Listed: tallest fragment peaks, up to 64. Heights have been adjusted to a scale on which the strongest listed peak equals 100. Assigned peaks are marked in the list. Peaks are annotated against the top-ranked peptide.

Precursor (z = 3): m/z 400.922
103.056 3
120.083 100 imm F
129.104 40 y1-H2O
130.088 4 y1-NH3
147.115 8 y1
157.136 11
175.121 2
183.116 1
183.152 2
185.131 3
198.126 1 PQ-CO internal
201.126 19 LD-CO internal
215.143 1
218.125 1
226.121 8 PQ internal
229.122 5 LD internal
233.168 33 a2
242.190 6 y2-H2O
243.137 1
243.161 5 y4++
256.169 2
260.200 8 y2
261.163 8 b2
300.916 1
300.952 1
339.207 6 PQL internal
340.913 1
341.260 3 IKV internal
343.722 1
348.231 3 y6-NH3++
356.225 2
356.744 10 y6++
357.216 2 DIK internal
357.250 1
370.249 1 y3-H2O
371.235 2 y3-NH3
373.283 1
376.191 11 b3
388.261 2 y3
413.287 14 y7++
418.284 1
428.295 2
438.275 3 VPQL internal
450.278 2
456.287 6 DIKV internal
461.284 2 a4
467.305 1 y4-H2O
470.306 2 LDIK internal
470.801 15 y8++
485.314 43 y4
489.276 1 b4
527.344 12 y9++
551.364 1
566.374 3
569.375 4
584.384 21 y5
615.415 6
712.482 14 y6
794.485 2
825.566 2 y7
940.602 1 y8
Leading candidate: FLDIKVPQLK [very high]
Molecular formula: C58H97N13O14 | Monoisotopic mass: 1199.7278 Da | Matched intensity: 88% | Backbone bonds with an ion: 9 of 9 | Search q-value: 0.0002 | Protein's organism: Carnobacterium maltaromaticum | Neutral mass: 1199.744 Da | Order taken from the database: none

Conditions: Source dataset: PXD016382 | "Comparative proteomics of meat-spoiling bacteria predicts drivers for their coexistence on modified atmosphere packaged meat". The sample: material: bacterial cells; medium: meat simulation medium; time: exponential growth phase. Enzymatic digestion was performed using trypsin. Spectra from Q Exactive HF-X, fragmentation method HCD.